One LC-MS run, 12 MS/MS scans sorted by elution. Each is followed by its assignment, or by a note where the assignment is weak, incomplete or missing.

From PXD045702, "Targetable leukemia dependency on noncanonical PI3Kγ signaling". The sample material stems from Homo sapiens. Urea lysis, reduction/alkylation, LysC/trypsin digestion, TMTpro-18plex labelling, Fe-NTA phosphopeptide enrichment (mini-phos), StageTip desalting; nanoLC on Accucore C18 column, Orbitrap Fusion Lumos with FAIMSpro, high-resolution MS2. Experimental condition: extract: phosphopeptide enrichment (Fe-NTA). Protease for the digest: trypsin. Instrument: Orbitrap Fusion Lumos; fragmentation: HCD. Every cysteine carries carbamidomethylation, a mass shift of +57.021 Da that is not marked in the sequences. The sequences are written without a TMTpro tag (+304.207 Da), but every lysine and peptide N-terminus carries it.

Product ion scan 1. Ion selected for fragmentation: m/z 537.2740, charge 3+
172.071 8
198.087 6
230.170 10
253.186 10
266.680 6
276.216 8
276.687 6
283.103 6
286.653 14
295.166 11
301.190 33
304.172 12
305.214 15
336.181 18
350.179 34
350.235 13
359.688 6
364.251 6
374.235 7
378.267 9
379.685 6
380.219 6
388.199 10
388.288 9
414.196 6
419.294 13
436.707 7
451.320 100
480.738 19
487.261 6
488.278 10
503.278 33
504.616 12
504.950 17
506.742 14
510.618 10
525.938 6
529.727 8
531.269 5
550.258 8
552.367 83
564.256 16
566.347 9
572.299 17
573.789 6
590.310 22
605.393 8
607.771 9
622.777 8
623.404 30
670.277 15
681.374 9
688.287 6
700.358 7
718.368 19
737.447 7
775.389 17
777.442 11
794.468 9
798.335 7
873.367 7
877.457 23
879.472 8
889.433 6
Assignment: S(ph)ESQGNATK [99%]
Molecular formula: C51[13C]14H111N14[15N]4O26P
Precursor mass error: -0.2 ppm
Stretches of unproven order: S1-S3
Labelled peaks: 172.071 -> internal GN, 276.687 -> y2^2, 305.214 -> intact tag, 451.320 -> y1, 503.278 -> b2-H3PO4, 504.616 -> parent-H3PO4^3, 504.950 -> parent-H3PO4^3 M+1, 531.269 -> parent-H2O^3, 552.367 -> y2, 590.310 -> b3-H3PO4, 605.393 -> y3-H2O, 623.404 -> y3, 670.277 -> b3-H2O, 688.287 -> b3, 718.368 -> b4-H3PO4, 737.447 -> y4, 775.389 -> b5-H3PO4, 777.442 -> y5-NH3, 794.468 -> y5, 798.335 -> b4-H2O, 873.367 -> b5, 889.433 -> b6-H3PO4

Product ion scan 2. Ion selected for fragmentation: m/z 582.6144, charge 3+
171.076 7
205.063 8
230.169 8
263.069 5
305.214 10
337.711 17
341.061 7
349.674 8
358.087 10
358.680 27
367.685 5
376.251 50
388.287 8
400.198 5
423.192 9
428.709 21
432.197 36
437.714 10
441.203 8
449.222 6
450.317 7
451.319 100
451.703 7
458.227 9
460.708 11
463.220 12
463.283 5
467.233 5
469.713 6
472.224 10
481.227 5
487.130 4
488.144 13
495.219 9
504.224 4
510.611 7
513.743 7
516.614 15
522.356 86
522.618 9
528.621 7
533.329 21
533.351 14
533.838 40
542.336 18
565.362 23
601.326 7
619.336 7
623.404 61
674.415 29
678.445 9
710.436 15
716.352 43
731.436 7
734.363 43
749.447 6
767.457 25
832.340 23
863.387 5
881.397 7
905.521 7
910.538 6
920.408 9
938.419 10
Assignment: ASS(ph)SDM(ox)GSTAK [65%]; ASSS(ph)DM(ox)GSTAK [30%]
Labelled peaks (first sequence): 205.063 -> internal M(ox)G, 263.069 -> internal DM(ox), 305.214 -> intact tag, 376.251 -> b1, 451.319 -> y1, 463.283 -> b2, 522.356 -> y2, 619.336 -> b4-H3PO4, 623.404 -> y3, 710.436 -> y4, 734.363 -> b5-H3PO4, 749.447 -> y5-H2O, 767.457 -> y5, 832.340 -> b5, 881.397 -> b6-H3PO4, 938.419 -> b7-H3PO4

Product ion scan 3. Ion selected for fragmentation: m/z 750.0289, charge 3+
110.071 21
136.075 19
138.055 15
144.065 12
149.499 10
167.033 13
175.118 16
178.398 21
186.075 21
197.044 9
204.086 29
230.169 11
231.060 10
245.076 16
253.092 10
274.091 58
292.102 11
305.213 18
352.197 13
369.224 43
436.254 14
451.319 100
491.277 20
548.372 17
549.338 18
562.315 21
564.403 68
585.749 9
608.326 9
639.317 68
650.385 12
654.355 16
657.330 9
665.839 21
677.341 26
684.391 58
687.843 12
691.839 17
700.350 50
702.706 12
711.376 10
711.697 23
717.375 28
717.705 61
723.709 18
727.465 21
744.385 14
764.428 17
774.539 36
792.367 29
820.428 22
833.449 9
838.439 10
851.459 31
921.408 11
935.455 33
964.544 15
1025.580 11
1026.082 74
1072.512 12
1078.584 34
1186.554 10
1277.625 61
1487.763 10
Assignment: MITNSLNHDS(ph)PPSTPPR [99%]
Molecular formula: C86[13C]7H152N25[15N]2O33PS
Precursor mass error: -1.4 ppm
Stretches of unproven order: S10-P11, P12-T14
Labelled peaks: 110.071 -> Imm-H, 175.118 -> y1, 305.213 -> intact tag, 352.197 -> y3-NH3, 369.224 -> y3, 436.254 -> b1, 549.338 -> b2, 585.749 -> y10^2, 608.326 -> b8^2, 650.385 -> b3, 654.355 -> y6, 657.330 -> b9-NH3^2, 665.839 -> b9^2, 700.350 -> b10-H3PO4^2, 717.375 -> parent-H3PO4^3, 717.705 -> parent-H3PO4^3 M+1, 764.428 -> b4, 820.428 -> y8-H3PO4, 833.449 -> b5-H2O, 851.459 -> b5, 935.455 -> y9-H3PO4, 964.544 -> b6, 1072.512 -> y10-H3PO4, 1078.584 -> b7, 1186.554 -> y11-H3PO4

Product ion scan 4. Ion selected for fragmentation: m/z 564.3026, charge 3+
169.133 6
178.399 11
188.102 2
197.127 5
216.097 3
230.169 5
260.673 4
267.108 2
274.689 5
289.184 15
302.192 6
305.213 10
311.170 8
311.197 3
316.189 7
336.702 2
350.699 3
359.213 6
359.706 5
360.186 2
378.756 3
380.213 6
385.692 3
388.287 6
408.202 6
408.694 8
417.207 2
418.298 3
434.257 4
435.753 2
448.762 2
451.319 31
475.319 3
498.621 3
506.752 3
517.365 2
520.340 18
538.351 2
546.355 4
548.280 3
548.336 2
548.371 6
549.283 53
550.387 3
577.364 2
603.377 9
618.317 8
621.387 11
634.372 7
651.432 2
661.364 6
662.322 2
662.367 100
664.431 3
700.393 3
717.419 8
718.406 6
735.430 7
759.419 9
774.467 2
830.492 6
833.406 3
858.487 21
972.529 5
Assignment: EDLPVNTS(ph)K [99%]
Molecular formula: C58[13C]14H122N13[15N]4O26P
Precursor mass error: +1.4 ppm
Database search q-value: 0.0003
Stretches of unproven order: none
Labelled peaks: 169.133 -> internal PV-CO, 188.102 -> internal NT-CO, 197.127 -> internal PV, 216.097 -> internal NT, 260.673 -> y2-H3PO4^2, 305.213 -> intact tag, 311.170 -> internal PVN, 311.197 -> y3-H3PO4^2, 360.186 -> y3^2, 408.202 -> y4-H2O^2, 408.694 -> y4-NH3^2, 417.207 -> y4^2, 434.257 -> b1, 451.319 -> y1, 506.752 -> y6-NH3^2, 520.340 -> y2-H3PO4, 549.283 -> b2, 618.317 -> y2, 621.387 -> y3-H3PO4, 634.372 -> a3, 662.367 -> b3, 735.430 -> y4-H3PO4, 759.419 -> b4, 830.492 -> a5, 833.406 -> y4, 858.487 -> b5, 972.529 -> b6

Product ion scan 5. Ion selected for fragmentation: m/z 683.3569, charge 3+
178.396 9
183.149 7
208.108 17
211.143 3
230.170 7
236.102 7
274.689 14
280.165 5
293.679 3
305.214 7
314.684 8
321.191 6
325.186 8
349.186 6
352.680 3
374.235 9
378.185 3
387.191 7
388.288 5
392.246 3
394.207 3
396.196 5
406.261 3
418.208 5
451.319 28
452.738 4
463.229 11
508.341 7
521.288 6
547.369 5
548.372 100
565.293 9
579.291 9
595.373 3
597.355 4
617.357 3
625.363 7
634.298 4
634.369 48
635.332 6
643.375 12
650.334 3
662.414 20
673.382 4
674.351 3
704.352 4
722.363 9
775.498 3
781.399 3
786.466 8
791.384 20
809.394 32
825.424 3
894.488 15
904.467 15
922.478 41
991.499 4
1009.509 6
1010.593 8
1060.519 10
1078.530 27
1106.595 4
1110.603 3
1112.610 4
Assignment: TDNSSLSS(ph)PLNPK [98%]
Molecular formula: C72[13C]14H145N18[15N]4O32P
Precursor mass error: +0.2 ppm
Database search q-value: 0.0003
Stretches of unproven order: S8-P9
Labelled peaks: 183.149 -> internal PL-CO, 211.143 -> internal PL, 274.689 -> y2^2, 305.214 -> intact tag, 325.186 -> internal PLN, 406.261 -> b1, 451.319 -> y1, 521.288 -> b2, 548.372 -> y2, 635.332 -> b3, 662.414 -> y3, 704.352 -> b4-H2O, 722.363 -> b4, 775.498 -> y4, 781.399 -> a5, 791.384 -> b5-H2O, 809.394 -> b5, 894.488 -> a6, 904.467 -> b6-H2O, 922.478 -> b6, 991.499 -> b7-H2O, 1009.509 -> b7, 1078.530 -> b8-H3PO4

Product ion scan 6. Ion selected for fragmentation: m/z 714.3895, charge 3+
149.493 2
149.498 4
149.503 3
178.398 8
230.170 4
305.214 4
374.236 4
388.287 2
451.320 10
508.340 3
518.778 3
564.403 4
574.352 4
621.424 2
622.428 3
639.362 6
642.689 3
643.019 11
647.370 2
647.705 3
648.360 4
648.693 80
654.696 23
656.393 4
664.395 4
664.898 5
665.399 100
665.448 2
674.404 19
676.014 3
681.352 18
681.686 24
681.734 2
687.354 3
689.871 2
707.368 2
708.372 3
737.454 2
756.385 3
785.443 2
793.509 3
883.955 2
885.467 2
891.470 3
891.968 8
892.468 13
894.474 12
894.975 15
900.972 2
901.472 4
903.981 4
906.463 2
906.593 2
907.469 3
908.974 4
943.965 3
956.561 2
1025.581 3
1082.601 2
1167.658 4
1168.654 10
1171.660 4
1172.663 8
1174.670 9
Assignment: SLS(ph)PNHNTLQTLK [50%]; S(ph)LSPNHNTLQTLK [40%]
Labelled peaks (first sequence): 305.214 -> intact tag, 451.320 -> y1, 518.778 -> b7-H3PO4^2, 564.403 -> y2, 574.352 -> b3-H3PO4, 665.448 -> y3, 681.734 -> parent-H3PO4^3, 689.871 -> b10-H3PO4^2, 785.443 -> b5-H3PO4, 793.509 -> y4, 906.593 -> y5

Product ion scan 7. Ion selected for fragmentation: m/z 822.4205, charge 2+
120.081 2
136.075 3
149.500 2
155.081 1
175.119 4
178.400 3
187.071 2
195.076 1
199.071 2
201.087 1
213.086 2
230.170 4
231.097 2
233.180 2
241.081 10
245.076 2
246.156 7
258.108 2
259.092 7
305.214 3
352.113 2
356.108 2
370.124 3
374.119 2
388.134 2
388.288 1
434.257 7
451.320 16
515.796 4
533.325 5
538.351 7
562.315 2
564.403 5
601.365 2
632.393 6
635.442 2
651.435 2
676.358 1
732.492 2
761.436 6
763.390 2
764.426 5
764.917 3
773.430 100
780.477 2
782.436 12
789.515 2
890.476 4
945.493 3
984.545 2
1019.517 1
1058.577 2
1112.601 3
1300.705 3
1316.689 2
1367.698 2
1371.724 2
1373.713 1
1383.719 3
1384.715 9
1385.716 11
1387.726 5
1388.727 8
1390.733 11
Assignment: EQNSLS(ph)LLEAR [95%]
Molecular formula: C60[13C]7H116N17[15N]2O26P
Precursor mass error: +0.8 ppm
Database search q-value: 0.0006
Stretches of unproven order: L5-S6, L7-E9
Labelled peaks: 175.119 -> y1, 201.087 -> internal EA, 246.156 -> y2, 305.214 -> intact tag, 434.257 -> b1, 562.315 -> b2, 601.365 -> y5, 676.358 -> b3, 763.390 -> b4, 773.430 -> parent-H3PO4^2, 945.493 -> b6-H3PO4, 984.545 -> y9-H3PO4, 1058.577 -> b7-H3PO4, 1112.601 -> y10-H3PO4, 1300.705 -> b9-H3PO4

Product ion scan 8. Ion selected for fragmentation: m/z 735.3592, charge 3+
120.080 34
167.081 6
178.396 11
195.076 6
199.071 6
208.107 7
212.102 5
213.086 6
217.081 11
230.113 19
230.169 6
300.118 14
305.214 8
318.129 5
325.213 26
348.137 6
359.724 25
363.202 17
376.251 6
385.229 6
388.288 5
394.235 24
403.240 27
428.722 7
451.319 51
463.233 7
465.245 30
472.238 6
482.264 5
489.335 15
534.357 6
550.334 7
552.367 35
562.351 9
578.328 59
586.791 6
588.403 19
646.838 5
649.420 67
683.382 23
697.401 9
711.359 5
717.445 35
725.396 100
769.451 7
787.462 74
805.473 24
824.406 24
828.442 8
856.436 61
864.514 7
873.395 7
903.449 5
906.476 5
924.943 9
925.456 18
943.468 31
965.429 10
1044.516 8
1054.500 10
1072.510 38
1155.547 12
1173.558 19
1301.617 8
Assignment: CIFMSETQSS(ph)PTK [98%]
Molecular formula: C79[13C]14H153N18[15N]4O32PS2
Precursor mass error: +0.3 ppm
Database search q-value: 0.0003
Stretches of unproven order: S9-S10
Labelled peaks: 120.080 -> Imm-F, 199.071 -> internal SE-H2O, 212.102 -> internal TQ-H2O, 217.081 -> internal SE, 230.113 -> internal TQ, 300.118 -> internal SET-H2O, 305.214 -> intact tag, 318.129 -> internal SET, 325.213 -> y3^2, 359.724 -> y4-H3PO4^2, 403.240 -> y5-H3PO4^2, 451.319 -> y1, 465.245 -> b1, 534.357 -> y2-H2O, 550.334 -> a2, 552.367 -> y2, 578.328 -> b2, 649.420 -> y3, 697.401 -> a3, 725.396 -> b3, 805.473 -> y5-H3PO4, 828.442 -> a4, 856.436 -> b4, 903.449 -> y5, 925.456 -> b5-H2O, 943.468 -> b5, 1044.516 -> a6, 1054.500 -> b6-H2O, 1072.510 -> b6, 1155.547 -> b7-H2O, 1173.558 -> b7, 1301.617 -> b8

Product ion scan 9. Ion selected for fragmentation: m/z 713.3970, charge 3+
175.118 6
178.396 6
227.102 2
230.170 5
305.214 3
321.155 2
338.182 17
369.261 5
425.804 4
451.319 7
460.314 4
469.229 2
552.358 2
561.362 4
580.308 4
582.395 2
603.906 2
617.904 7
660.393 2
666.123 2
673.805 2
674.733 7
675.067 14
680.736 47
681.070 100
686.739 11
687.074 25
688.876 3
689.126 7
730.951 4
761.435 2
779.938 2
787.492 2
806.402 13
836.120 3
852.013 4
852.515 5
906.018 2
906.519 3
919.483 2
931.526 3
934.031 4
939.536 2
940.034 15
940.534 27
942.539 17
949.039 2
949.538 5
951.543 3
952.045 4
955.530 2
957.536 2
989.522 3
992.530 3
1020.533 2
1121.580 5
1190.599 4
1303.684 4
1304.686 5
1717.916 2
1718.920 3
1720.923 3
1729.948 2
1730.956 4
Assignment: KLS(ph)TTLPEIEYR [99%]
Molecular formula: C81[13C]14H159N18[15N]4O30P
Precursor mass error: +0.5 ppm
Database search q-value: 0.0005
Stretches of unproven order: P7-E8, I9-E10
Labelled peaks: 175.118 -> y1, 305.214 -> intact tag, 321.155 -> y2-NH3, 338.182 -> y2, 369.261 -> b1^2, 425.804 -> b2^2, 460.314 -> b3-H3PO4^2, 469.229 -> internal PEIE, 561.362 -> b5-H3PO4^2, 580.308 -> y4, 617.904 -> b6-H3PO4^2, 680.736 -> parent-H3PO4^3, 681.070 -> parent-H3PO4^3 M+1, 730.951 -> b8-H3PO4^2, 779.938 -> b8^2, 787.492 -> b9-H3PO4^2, 806.402 -> y6, 852.013 -> b10-H3PO4^2, 852.515 -> b10-H3PO4^2 M+1, 919.483 -> y7, 1020.533 -> y8, 1121.580 -> y9, 1190.599 -> y10-H3PO4, 1303.684 -> y11-H3PO4, 1304.686 -> y11-H3PO4 M+1

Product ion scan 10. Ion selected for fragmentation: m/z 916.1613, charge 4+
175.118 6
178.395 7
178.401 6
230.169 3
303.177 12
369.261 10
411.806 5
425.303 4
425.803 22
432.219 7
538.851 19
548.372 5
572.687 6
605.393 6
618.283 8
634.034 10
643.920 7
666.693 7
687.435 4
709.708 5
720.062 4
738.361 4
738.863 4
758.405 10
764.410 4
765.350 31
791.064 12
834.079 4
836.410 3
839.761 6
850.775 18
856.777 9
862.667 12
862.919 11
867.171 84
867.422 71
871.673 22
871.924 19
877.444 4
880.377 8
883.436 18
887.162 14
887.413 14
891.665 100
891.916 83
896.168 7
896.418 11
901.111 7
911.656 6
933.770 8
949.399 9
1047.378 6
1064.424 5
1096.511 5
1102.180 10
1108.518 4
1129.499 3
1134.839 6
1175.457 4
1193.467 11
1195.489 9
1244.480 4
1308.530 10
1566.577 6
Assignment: KLPEPLSWRS(ph)DEEDEDS(ph)DFGEEQR [80%]; KLPEPLS(ph)WRSDEEDEDS(ph)DFGEEQR [15%]
Labelled peaks (first sequence): 175.118 -> y1, 303.177 -> y2, 369.261 -> b1^2, 425.803 -> b2^2, 432.219 -> y3, 538.851 -> b4^2, 572.687 -> b9^3, 618.283 -> y5, 643.920 -> b6^2, 666.693 -> b11^3, 687.435 -> b7^2, 709.708 -> b12^3, 765.350 -> y6, 791.064 -> b14^3, 834.079 -> b15^3, 880.377 -> y7, 891.665 -> parent-H3PO4^4, 891.916 -> parent-H3PO4^4 M+1, 911.656 -> parent-H2O^4, 949.399 -> y8-H3PO4, 1047.378 -> y8, 1064.424 -> y9-H3PO4, 1193.467 -> y10-H3PO4, 1244.480 -> y20-H3PO4^2, 1566.577 -> y13-H3PO4

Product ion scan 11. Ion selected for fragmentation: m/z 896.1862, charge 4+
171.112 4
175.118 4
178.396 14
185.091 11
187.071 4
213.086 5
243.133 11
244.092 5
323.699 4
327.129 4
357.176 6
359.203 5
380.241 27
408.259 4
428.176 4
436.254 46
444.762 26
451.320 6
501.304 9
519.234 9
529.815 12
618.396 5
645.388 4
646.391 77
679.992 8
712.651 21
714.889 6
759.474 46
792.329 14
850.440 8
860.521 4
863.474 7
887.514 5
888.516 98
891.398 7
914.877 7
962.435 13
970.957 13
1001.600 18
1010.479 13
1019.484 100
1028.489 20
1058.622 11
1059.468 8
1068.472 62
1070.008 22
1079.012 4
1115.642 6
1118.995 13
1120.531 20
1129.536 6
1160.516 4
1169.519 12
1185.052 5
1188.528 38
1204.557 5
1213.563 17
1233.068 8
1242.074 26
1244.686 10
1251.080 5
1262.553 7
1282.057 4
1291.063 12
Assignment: MPLLELGGETTPPLSTERS(ph)PEAVGSECPSR [85%]; MPLLELGGETTPPLS(ph)TERSPEAVGSECPSR [10%]
Molecular formula: C142[13C]7H247N38[15N]2O55PS2
Precursor mass error: +1.2 ppm
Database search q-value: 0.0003
Stretches of unproven order: P2-L3, P12-L14, S15-S19, P20-E21, G24-E26, P28-S29
Labelled peaks (first sequence): 171.112 -> internal LG, 175.118 -> y1, 185.091 -> internal PS, 187.071 -> internal GE, 243.133 -> internal LE, 244.092 -> internal GGE, 357.176 -> internal ELGG, 359.203 -> y3, 408.259 -> a1, 436.254 -> b1, 519.234 -> y4, 618.396 -> a3, 646.391 -> b3, 712.651 -> y19^3, 759.474 -> b4, 792.329 -> y7, 860.521 -> a5, 888.516 -> b5, 891.398 -> y8, 914.877 -> y16^2, 962.435 -> y9, 970.957 -> y18-H3PO4^2, 1001.600 -> b6, 1019.484 -> y19-H3PO4^2, 1058.622 -> b7, 1059.468 -> y19-H2O^2, 1068.472 -> y19^2, 1070.008 -> y20-H3PO4^2, 1115.642 -> b8, 1118.995 -> y20^2, 1120.531 -> y21-H3PO4^2, 1160.516 -> y21-H2O^2, 1169.519 -> y21^2, 1185.052 -> y22-H3PO4^2, 1188.528 -> y11, 1213.563 -> y23-H3PO4^2, 1242.074 -> y24-H3PO4^2, 1244.686 -> b9, 1262.553 -> y23^2, 1282.057 -> y24-H2O^2, 1291.063 -> y24^2

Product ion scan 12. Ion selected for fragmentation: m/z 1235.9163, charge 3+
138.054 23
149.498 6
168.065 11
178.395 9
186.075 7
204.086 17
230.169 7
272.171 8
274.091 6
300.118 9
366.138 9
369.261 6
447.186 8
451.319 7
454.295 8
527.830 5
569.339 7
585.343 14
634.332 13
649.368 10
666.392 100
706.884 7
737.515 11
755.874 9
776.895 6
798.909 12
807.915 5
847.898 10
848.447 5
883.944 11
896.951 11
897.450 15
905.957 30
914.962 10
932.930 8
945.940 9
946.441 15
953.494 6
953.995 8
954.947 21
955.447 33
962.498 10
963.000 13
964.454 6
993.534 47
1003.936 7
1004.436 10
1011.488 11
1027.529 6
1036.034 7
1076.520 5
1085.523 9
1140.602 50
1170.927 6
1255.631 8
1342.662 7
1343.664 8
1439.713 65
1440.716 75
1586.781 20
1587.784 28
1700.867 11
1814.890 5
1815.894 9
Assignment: KTS(ph)FDQDS(ph)DVDIFPSDFPTEPPSLPR [75%]; KT(ph)SFDQDS(ph)DVDIFPSDFPTEPPSLPR [20%]
Labelled peaks (first sequence): 272.171 -> y2, 300.118 -> internal PSD, 369.261 -> b1^2, 447.186 -> internal FPSD, 454.295 -> b3-H3PO4^2, 527.830 -> b4-H3PO4^2, 569.339 -> y5, 585.343 -> b5-H3PO4^2, 634.332 -> b5^2, 649.368 -> y6-NH3, 666.392 -> y6, 706.884 -> b7-H3PO4^2, 737.515 -> b1, 755.874 -> b7^2, 847.898 -> b9-H3PO4^2, 954.947 -> b11-H3PO4^2, 955.447 -> b11-H3PO4^2 M+1, 993.534 -> y9, 1003.936 -> b11^2, 1004.436 -> b11^2 M+1, 1011.488 -> b12-H3PO4^2, 1140.602 -> y10, 1255.631 -> y11, 1342.662 -> y12, 1343.664 -> y12 M+1, 1439.713 -> y13, 1440.716 -> y13 M+1, 1586.781 -> y14, 1587.784 -> y14 M+1, 1814.890 -> y16, 1815.894 -> y16 M+1